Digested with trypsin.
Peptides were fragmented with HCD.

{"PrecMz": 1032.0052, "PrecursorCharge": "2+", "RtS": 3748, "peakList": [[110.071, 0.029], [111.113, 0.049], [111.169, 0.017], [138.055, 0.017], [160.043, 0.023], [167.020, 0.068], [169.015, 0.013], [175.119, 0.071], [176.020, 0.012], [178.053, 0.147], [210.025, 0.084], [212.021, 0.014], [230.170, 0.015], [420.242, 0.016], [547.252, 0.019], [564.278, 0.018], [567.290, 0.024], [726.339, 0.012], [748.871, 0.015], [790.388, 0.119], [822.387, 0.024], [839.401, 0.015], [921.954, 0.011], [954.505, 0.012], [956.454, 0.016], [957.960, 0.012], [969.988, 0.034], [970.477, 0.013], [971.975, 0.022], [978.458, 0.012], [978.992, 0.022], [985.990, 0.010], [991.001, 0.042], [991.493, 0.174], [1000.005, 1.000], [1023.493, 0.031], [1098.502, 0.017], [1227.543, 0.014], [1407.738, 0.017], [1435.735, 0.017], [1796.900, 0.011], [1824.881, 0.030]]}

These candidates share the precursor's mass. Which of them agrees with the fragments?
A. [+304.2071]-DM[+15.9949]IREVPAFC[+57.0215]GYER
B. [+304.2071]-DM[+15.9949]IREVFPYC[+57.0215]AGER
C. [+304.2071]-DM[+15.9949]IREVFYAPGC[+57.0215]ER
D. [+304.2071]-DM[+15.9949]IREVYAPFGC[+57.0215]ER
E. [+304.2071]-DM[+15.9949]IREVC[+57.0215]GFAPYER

(E)
Ion matches (b and y): 6 for A, 6 for B, 6 for C, 6 for D and 8 for E.

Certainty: 99%
Matched peaks: 1000.005 (parent-CH4SO++); 790.388 (b11-NH3++); 175.119 (y1); 1023.493 (parent-NH3++); 1824.881 (b13-CH4SO); 822.387 (y13++); 547.252 (y4-NH3); 564.278 (y4); 1435.735 (b10-CH4SO); 1098.502 (y9); 420.242 (b1); 748.871 (y12++); 839.401 (y7); 1227.543 (y10)